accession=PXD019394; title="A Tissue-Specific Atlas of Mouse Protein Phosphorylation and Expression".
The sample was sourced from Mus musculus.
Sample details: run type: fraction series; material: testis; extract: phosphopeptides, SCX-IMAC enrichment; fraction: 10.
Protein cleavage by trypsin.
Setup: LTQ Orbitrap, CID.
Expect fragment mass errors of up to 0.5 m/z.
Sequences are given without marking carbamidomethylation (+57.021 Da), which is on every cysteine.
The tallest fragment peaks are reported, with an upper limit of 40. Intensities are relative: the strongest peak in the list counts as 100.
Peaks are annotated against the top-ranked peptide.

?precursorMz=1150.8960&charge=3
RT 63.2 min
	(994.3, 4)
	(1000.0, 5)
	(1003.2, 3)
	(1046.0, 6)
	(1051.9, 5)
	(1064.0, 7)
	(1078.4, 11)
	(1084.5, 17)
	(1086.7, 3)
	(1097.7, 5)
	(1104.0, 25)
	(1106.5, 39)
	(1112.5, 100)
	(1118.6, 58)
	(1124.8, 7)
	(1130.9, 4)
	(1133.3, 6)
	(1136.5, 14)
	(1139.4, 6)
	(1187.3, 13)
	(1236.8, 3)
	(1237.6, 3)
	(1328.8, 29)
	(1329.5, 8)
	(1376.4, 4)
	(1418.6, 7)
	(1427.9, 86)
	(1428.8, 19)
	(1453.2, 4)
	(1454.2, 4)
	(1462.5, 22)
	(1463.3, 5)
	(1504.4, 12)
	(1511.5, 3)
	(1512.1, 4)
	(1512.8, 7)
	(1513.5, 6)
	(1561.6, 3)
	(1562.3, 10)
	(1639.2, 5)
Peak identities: 1064.0: y19^2; 1078.4: b10; 1084.5: y29^3; 1118.6: p-H3PO4^3; 1187.3: y21^2; 1236.8: y22^2; 1328.8: y24^2; 1427.9: y26^2; 1462.5: y27-H3PO4^2; 1511.5: y27^2; 1512.8: y28-H3PO4^2
Peptide candidates:
- AEKTS(ph)PTPSVFVELGEEELEAVTARPEAVER (medium, 70%)
- AEKTSPT(ph)PSVFVELGEEELEAVTARPEAVER (very low, 15%)
Protein match: Bcl-2-like protein 13 (Bcl2l13, P59017); Residues: 339-369; Species: Mus musculus